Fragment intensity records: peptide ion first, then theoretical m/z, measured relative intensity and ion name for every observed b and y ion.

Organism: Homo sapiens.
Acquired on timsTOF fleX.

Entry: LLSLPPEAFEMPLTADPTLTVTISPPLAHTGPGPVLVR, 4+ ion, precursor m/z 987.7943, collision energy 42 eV
794.488(42) <y8>,805.972(174) <y16^2>,895.536(55) <y9>,906.031(390) <y18^2>,956.554(550) <y19^2>
968.545(783) <b9>,1013.096(999) <y20^2>,1032.595(804) <y10>,1063.620(660) <y21^2>,1097.588(174) <b10>
1103.632(47) <y11>,1112.147(368) <y22^2>,1169.660(275) <y23^2>,1205.179(203) <y24^2>,1216.716(216) <y12>
1228.628(135) <b11>,1255.703(102) <y25^2>,1313.769(55) <y13>,1438.765(102) <b13>,1490.812(47) <y29^2>
1497.854(174) <y15>,1610.938(47) <y16>

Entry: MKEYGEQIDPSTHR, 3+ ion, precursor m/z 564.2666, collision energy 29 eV
597.310(644) <y5>,712.337(741) <y6>,780.376(467) <y13^2>,866.371(161) <b7>,953.480(193) <y8>
979.455(838) <b8>,1094.482(999) <b9>

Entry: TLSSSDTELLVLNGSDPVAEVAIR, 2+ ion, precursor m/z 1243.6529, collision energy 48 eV
821.352(833) <b8>,854.509(208) <y8>,934.436(250) <b9>,969.536(958) <y9>,1047.520(833) <b10>
1056.568(999) <y10>

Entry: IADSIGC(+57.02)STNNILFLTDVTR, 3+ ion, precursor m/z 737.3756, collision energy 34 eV
717.324(344) <b7>,851.462(737) <y7>,905.403(802) <b9>,912.470(164) <y16^2>,964.546(999) <y8>
1019.446(180) <b10>,1077.630(180) <y9>,1133.489(393) <b11>,1191.673(884) <y10>,1246.573(508) <b12>

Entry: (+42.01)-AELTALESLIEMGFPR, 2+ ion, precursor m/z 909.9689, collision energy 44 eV
849.429(738) <y7>,857.425(228) <b8>,962.513(80) <y8>,970.509(335) <b9>,1049.545(999) <y9>
1083.593(87) <b10>,1178.587(516) <y10>,1291.672(161) <y11>

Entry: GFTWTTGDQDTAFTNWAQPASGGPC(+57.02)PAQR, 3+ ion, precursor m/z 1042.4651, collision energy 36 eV
728.351(620) <y6>,842.394(379) <y8>,866.368(620) <b8>,922.928(526) <y17^2>,929.426(252) <y9>
958.447(620) <y18^2>,994.427(273) <b9>,1000.463(305) <y10>,1008.971(557) <y19^2>,1097.516(999) <y11>
1109.453(263) <b10>,1210.501(221) <b11>

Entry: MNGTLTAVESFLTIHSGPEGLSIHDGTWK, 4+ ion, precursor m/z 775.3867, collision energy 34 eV
606.288(395) <y5>,618.292(702) <b6>,743.347(483) <y6>,810.892(439) <y15^2>,867.434(582) <y16^2>
917.958(593) <y17^2>,943.463(121) <y8>,974.500(461) <y18^2>,993.485(999) <b19^2>,1048.034(252) <y19^2>
1091.550(812) <y20^2>,1122.054(329) <b22^2>

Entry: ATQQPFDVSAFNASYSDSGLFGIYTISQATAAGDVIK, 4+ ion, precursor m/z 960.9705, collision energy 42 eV
673.330(348) <b6>,804.436(151) <y16^2>,845.473(182) <y9>,887.426(166) <b8>,963.023(999) <y19^2>
973.531(575) <y10>,1060.563(409) <y11>,1437.758(545) <y14>

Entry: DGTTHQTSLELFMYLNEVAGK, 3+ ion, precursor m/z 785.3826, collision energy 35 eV
731.338(825) <b13^2>,741.316(999) <b7>,893.473(652) <y8>,926.433(652) <b16^2>,941.432(709) <b9>
990.954(956) <b17^2>,1024.513(941) <y9>,1070.475(825) <b10>,1171.582(188) <y10>

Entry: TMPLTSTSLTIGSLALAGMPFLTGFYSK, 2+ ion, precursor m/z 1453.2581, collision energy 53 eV
932.476(999) <b9>,1033.523(562) <b10>,1059.551(624) <y9>,1146.608(239) <b11>,1203.629(312) <b12>

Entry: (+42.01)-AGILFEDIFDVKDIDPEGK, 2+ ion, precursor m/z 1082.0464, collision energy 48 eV
673.356(176) <b6>,901.463(999) <y8>,901.467(191) <b8>,1000.531(411) <y9>,1048.535(691) <b9>
1115.558(397) <y10>

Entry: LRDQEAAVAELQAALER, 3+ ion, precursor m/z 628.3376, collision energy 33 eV
713.358(400) <b6>,784.395(321) <b7>,800.462(114) <y7>,883.463(351) <b8>,885.461(173) <y16^2>
929.505(781) <y8>,954.500(534) <b9>,1000.542(999) <y9>,1083.543(445) <b10>,1099.611(247) <y10>